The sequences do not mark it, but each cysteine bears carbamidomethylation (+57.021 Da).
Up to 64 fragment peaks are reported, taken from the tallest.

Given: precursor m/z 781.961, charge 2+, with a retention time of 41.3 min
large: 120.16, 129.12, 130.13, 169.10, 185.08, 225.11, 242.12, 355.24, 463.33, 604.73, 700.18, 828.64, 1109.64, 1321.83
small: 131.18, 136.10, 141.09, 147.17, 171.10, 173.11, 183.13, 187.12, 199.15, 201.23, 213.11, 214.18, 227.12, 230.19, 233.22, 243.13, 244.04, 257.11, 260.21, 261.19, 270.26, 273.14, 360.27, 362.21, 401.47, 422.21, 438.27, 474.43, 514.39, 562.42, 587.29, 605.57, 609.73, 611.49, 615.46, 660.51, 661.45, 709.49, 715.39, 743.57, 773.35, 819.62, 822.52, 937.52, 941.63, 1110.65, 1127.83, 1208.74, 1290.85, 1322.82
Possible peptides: {"SGKYDAIIAIGTIIK": 0.99}
Formula: C72H123N17O21
Monoisotopic mass: 1561.9079 Da
Share of listed intensity explained: 34%
Cleavages seen: 8 of 14
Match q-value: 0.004
Protein match: 6,7-dimethyl-8-ribityllumazine synthase (ribH, Q9ZNM0)
Position in protein: 70-84
Neutral mass: 1561.907 Da
Annotation: y1-18 at 129.12 | Y immonium at 136.10 | y1 at 147.17 | y2-18 at 242.12 | y2 at 260.21 | b3 at 273.14 | y3-18 at 355.24 | y4 at 474.43 | y5-17 at 514.39 | b14-18^2+ at 700.18 | y7 at 715.39 | y8 at 828.64 | y9 at 941.63 | y11 at 1127.83 | y12 at 1290.85

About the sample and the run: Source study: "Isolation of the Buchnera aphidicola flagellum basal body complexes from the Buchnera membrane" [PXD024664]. Sample source (organism): Buchnera aphidicola str. APS (Acyrthosiphon pisum). Buchnera cells isolated from pea aphids, lysed (lysozyme, EDTA, Triton, DNase), pH 10, 5000g spins, 30,000g pellet in TET buffer; SDS-PAGE bands excised; C18 nanoLC-MS/MS on Orbitrap Fusion, HCD; SEQUEST/Proteome Discoverer. Sample conditions: strain: APS (symbiont of Acyrthosiphon pisum); material: Buchnera cells isolated from pea aphids; host: Acyrthosiphon pisum line LSR1, 4th instar. Enzymatic digestion was performed using trypsin. The measurements were made on Orbitrap Fusion. MS2 resolution: low (0.5 m/z tolerance).